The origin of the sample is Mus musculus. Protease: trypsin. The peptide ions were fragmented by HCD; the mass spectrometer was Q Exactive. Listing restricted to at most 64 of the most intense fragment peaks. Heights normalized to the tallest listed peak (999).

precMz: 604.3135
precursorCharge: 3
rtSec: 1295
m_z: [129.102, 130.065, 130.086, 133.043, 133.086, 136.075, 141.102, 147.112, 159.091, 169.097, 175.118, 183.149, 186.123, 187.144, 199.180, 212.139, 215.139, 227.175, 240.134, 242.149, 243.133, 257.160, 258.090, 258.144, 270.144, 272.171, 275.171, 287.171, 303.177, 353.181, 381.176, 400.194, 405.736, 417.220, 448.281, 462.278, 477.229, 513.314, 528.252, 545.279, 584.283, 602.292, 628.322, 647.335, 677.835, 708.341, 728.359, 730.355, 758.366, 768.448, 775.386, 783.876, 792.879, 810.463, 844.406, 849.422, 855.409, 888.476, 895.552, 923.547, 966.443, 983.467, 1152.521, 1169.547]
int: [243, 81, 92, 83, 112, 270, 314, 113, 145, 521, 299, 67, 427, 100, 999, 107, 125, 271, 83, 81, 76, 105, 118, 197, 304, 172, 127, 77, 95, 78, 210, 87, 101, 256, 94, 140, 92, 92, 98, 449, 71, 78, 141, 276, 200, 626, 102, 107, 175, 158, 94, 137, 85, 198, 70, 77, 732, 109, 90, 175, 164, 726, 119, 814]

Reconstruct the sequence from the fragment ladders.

The precursor at m/z 604.3135 with charge 3+ has a neutral mass of 1809.919 Da.

In the y series, reading runs from the C-terminus and begins at water plus a proton (19.018):
y1 175.118: +156.100 = R
y2 303.177: +128.059 = Q
y3 417.220: +114.043 = N
y4 545.279: +128.059 = Q
y5 708.341: +163.062 = Y
y6 855.409: +147.068 = F
y7 983.467: +128.058 = Q
y8 1169.547: +186.080 = W
Intact peptide (MH+) less the final y ion: 641.38 = a gap (residues unknown)

Putting the steps together: [641.38 Da]WQFYQNQR. This is not a full sequence.

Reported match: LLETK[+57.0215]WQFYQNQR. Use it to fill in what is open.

641.38 = LLETK[+57.0215] (calculated 641.375)
Its calculated mass is 1809.916 Da, and the precursor gives 1809.919.

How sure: strong, 90%
Peak annotations: 136.075: imm Y, 159.091: imm W, 175.118: y1, 199.180: a2, 215.139: int. LE-CO, 227.175: b2, 243.133: int. LE, 287.171: int. TK[+57.0215], 303.177: y2, 400.194: y3-NH3, 417.220: y3, 528.252: y4-NH3, 545.279: y4, 602.292: int. ETK[+57.0215]W, 677.835: y9^2, 708.341: y5, 728.359: y10^2, 783.876: y11-H2O^2, 792.879: y11^2, 849.422: y12^2, 855.409: y6, 966.443: y7-NH3, 983.467: y7, 1152.521: y8-NH3, 1169.547: y8